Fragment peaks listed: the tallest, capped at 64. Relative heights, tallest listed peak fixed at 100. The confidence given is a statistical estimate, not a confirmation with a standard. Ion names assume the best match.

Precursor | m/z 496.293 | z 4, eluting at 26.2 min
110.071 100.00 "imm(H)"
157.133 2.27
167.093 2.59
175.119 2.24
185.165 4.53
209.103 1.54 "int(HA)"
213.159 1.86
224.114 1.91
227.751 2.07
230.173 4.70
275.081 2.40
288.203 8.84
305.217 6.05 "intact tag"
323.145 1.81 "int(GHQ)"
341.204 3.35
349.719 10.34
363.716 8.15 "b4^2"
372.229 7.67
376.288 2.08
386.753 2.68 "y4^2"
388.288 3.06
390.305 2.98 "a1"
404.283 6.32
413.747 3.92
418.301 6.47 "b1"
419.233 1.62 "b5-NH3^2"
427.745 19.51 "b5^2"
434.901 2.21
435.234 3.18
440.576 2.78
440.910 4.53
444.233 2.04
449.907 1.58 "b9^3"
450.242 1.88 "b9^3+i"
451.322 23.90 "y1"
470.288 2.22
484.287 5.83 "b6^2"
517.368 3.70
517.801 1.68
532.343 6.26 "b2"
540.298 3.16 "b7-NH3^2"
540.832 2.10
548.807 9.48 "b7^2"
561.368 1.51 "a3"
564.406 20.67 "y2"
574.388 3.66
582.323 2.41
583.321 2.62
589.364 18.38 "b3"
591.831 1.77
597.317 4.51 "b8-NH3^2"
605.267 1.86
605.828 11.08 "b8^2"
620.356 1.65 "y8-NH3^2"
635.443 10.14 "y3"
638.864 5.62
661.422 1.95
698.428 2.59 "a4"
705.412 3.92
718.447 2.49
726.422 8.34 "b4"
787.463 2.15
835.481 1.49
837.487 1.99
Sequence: [TMTpro]-LNGHQLENHALK[TMTpro], confident
PTMs: a TMTpro tag on the N-terminus and a TMTpro tag on K12
Elemental formula: C75[13C]14H146N22[15N]4O24
Explained intensity: 69%
Cleavages seen: 11 of 11
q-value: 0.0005
Taxon: Homo sapiens

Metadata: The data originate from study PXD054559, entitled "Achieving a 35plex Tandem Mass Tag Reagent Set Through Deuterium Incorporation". Sampled organism(s): Homo sapiens. Conditions of this sample: material: cells. Enzyme used for proteolysis: trypsin. MS2 fragmentation method: HCD.